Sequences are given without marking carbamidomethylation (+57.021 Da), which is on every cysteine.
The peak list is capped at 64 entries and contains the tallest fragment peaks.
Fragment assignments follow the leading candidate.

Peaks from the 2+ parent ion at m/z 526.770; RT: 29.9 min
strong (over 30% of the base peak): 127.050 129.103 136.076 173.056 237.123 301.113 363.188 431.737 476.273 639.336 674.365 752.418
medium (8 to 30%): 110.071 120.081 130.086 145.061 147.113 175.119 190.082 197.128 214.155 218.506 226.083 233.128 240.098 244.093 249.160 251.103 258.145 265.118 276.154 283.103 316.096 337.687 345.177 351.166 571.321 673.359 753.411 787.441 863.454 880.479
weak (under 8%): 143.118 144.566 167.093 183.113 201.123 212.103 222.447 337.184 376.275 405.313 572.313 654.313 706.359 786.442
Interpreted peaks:
147.113: y_1
276.154: y_2
363.188: y_3
476.273: y_4
639.336: y_5
752.418: y_6
880.479: y_7
173.056: b_2
301.113: b_3
129.103: y_1-H2O
130.086: y_1-NH3
258.145: y_2-H2O
345.177: y_3-H2O
863.454: y_7-NH3
431.737: y_7-H2O++
283.103: b_3-H2O
145.061: a_2
183.113: int. IS-H2O
201.123: int. IS
244.093: int. DQ
136.076: Y immonium
ID: GDQLYISEK 0.99
Mods: none | Explained intensity: 58% | Source protein: Pleckstrin homology domain-containing family O member 1 (PLEKHO1, Q53GL0) | Location: 50-58 | Neutral mass: 1051.525 Da | Order not fixed by the main ion series: G1-D2

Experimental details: Sample organism: Homo sapiens. Proteolysis: trypsin. Run on Q Exactive, fragmented with HCD.